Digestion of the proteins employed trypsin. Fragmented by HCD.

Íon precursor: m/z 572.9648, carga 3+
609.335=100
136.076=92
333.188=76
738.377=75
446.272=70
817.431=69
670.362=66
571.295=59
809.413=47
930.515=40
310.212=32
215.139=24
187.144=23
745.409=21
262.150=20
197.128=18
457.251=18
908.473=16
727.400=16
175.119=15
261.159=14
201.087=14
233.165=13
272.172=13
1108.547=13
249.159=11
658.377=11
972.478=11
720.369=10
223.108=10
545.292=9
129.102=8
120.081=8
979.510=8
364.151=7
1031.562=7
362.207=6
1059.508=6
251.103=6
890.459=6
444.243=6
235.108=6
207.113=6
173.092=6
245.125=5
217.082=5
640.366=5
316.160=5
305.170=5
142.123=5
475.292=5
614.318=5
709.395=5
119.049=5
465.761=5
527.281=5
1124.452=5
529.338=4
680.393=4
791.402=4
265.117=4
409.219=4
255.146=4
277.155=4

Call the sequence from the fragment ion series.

Charge 3+ and m/z 572.9648 put the neutral mass of the precursor at 1715.873 Da.

y ladder, read from the C-terminal end, beginning with water plus a proton (19.018):
y1 175.119: +156.101 = R
y2 262.150: +87.031 = S
y3 333.188: +71.038 = A
y4 446.272: +113.084 = L/I
y5 609.335: +163.063 = Y
y6 738.377: +129.042 = E
y7 809.413: +71.036 = A
y8 972.478: +163.065 = Y
y9 1059.508: +87.030 = S
From the last y ion to the intact peptide (MH+): 657.37 = a gap of unknown composition

The b series goes from the N-terminus, and its starting value is a proton (1.007):
b2 217.082: +216.075 = a gap that fits D + T, or E + S (order open)
b4 444.243: +227.161 = a gap that fits K + V (order open)
b5 545.292: +101.049 = T
b6 658.377: +113.085 = L/I
b7 745.409: +87.032 = S
b8 908.473: +163.064 = Y
b9 979.510: +71.037 = A
b10 1108.547: +129.037 = E

Sequence with mass gaps: <216.075><227.161>TLSYAEYLASR. Each L may be isoleucine.

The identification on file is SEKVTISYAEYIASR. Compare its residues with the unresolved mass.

216.075 Da is SE, whose residues add up to 216.075.
227.161 Da is KV, whose residues add up to 227.163.
The peptide's calculated mass is 1715.873 Da.

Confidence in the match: 0.99
Fragment matches: y5 at 609.335; Imm-Y at 136.076; y3 at 333.188; y6 at 738.377; y4 at 446.272; y7 at 809.413; internal-TI at 215.139; internal-TI-CO at 187.144; b7 at 745.409; y2 at 262.150; internal-TI-H2O at 197.128; b8 at 908.473; b7-H2O at 727.400; y1 at 175.119; internal-AE at 201.087; b10 at 1108.547; internal-YI-CO at 249.159; b6 at 658.377; y8 at 972.478; y6-H2O at 720.369; internal-SY-CO at 223.108; b5 at 545.292; b9 at 979.510; internal-YAE at 364.151; y9 at 1059.508; internal-SY at 251.103; b8-H2O at 890.459; b4 at 444.243; internal-YA at 235.108; internal-YA-CO at 207.113; b3++ at 173.092; y2-NH3 at 245.125; b2 at 217.082; b6-H2O at 640.366; y3-NH3 at 316.160; y5++ at 305.170; b5-H2O at 527.281; y7-H2O at 791.402; internal-YI at 277.155